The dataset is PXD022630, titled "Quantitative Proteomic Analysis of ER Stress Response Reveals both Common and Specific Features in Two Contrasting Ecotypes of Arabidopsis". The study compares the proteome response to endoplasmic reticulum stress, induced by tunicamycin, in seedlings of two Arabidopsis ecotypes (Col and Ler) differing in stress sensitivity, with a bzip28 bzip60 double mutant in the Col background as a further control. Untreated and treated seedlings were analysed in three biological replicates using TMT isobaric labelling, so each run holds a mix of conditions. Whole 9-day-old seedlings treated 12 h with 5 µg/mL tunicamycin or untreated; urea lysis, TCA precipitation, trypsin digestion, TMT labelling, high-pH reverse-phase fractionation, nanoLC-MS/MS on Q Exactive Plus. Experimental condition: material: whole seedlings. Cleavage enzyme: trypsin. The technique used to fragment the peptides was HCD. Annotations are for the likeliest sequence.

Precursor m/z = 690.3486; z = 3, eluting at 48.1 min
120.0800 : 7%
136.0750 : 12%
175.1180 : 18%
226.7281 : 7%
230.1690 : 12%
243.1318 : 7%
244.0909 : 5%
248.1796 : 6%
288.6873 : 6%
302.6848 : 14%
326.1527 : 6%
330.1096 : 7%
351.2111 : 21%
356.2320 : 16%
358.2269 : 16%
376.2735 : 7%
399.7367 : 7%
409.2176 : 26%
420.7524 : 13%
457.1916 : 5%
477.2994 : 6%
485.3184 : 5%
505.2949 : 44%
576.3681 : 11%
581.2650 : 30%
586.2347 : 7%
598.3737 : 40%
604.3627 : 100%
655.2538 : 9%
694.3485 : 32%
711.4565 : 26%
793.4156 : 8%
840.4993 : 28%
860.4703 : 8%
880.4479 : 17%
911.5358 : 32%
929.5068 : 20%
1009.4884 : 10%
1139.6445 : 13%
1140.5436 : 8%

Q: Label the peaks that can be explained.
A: y(1) 175.1180, y(3) 409.2176, y(5) 581.2650, y(6) 694.3485, y(7) 793.4156, y(8) 880.4479, y(9) 1009.4884, b(1) 358.2269, b(2) 505.2949, b(3) 604.3627, b(6) 929.5068, a(2) 477.2994, a(3) 576.3681, PPM internal 326.1527, PPMM internal 457.1916, PPMME internal 586.2347, Imm-F 120.0800, Imm-Y 136.0750, intact tag 230.1690

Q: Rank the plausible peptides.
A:
1. [+229.1629]-QFVPPMMESVLGDYAR 0.99

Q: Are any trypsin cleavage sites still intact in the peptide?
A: It has none.

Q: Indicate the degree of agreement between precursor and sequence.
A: A theoretical m/z of 690.3514 puts the error at -4.1 ppm.